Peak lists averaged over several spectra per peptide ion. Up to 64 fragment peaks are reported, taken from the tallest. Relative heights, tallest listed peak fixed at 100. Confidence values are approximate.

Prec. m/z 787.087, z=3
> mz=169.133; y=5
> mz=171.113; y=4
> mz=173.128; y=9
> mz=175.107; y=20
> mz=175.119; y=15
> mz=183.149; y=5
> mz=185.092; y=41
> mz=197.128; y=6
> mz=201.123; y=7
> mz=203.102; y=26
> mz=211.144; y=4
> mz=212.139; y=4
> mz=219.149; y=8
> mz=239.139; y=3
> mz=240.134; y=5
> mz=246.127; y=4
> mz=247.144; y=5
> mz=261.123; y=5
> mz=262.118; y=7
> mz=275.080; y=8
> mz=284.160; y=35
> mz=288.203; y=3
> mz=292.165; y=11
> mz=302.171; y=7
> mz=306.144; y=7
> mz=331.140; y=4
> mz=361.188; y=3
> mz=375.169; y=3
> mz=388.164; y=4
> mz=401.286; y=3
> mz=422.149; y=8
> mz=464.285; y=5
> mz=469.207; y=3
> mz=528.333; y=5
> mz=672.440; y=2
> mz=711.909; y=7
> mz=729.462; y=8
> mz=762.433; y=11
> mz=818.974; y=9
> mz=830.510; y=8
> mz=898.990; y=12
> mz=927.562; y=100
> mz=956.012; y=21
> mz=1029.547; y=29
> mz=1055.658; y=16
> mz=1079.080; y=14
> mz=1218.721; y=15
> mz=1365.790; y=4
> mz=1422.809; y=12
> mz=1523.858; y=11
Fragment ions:
internal TV-CO: 173.128
a(2): 175.107
y(1): 175.119
b(2)-H2O: 185.092
internal TV: 201.123
b(2): 203.102
internal VF-CO: 219.149
internal VF: 247.144
internal FN: 262.118
internal NC[Carbamidomethyl]: 275.080
b(3)-H2O: 284.160
y(2): 288.203
internal YK: 292.165
b(3): 302.171
internal TGF: 306.144
internal VFN: 361.188
internal C[Carbamidomethyl]LT: 375.169
internal NC[Carbamidomethyl]L: 388.164
y(3): 401.286
internal FNC[Carbamidomethyl]: 422.149
y(9)++: 464.285
internal TGFY: 469.207
y(10)++: 528.333
y(6): 672.440
y(13)++: 711.909
y(7): 729.462
y(14)++: 762.433
y(15)++: 818.974
y(8): 830.510
y(16)++: 898.990
y(9): 927.562
y(17)++: 956.012
y(18)++: 1029.547
y(10): 1055.658
y(19)++: 1079.080
y(11): 1218.721
y(12): 1365.790
y(13): 1422.809
y(14): 1523.858
Proposed sequence: TTVFNC[Carbamidomethyl]LTGFYKPTGGTILLR
Match confidence: firm
Not ruled out: nothing close
PTMs: carbamidomethylation on C6; Molecular formula: C108H171N27O30S; Calculated monoisotopic mass: 2358.2406 Da; Cleavages seen: 17 of 20; Source protein: High-affinity branched-chain amino acid transport ATP-binding protein LivG (livG, P0A9S7); Residues: 45-65; Stretches of unproven order: G16-I18

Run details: The material is from Escherichia coli. Method used for fragmentation: HCD.